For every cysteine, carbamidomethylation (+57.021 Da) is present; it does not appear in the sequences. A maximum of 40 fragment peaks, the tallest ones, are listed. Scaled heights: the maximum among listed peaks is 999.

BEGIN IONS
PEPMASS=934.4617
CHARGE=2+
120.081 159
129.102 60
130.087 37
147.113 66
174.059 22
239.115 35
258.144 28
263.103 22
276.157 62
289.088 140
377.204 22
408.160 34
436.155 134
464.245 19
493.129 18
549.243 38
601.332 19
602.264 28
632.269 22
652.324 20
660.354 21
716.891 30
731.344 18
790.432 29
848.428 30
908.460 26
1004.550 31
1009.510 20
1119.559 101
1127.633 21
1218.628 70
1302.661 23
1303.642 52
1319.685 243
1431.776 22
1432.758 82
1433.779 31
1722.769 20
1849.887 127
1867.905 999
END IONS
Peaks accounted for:
m/z 120.081: F immonium
m/z 129.102: y1-H2O
m/z 130.087: y1-NH3
m/z 147.113: y1
m/z 174.059: b1
m/z 258.144: y2-H2O
m/z 263.103: DF internal
m/z 276.157: y2
m/z 289.088: b2
m/z 377.204: y3
m/z 408.160: a3
m/z 436.155: b3
m/z 549.243: b4
m/z 632.269: b5-H2O
m/z 652.324: y6
m/z 660.354: y12 2+
m/z 716.891: y13 2+
m/z 731.344: b6-H2O
m/z 790.432: y14 2+
m/z 848.428: y8
m/z 1004.550: y9
m/z 1119.559: y10
m/z 1218.628: y11
m/z 1302.661: y12-NH3
m/z 1303.642: b11
m/z 1319.685: y12
m/z 1432.758: y13
What it could be:
#1 [+42.0106]-MDFLTVDRPVSTSTEK | near certain
Calculated mass: 1866.9033 Da | Share of listed intensity explained: 54% | Bonds covered: 13 of 15 | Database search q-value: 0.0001 | From protein: BTB/POZ domain-containing protein 17 (LOC113493392, A0A7E5VFY5) | Measured neutral mass: 1866.909 Da | Order not fixed by the main ion series: P9-V10, T12-S13

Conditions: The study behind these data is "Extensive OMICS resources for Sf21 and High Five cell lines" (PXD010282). Species in the dataset: Spodoptera frugiperda and Trichoplusia ni. The sample: strain: High Five; material: cells; extract: tryptic peptides, high pH reversed-phase prefractionated; method: MaxQuant Andromeda peak list, HCD FTMS. Proteins were subjected to digestion with trypsin. Fragment peaks have been charge-reduced to 1+ wherever their charge could be determined.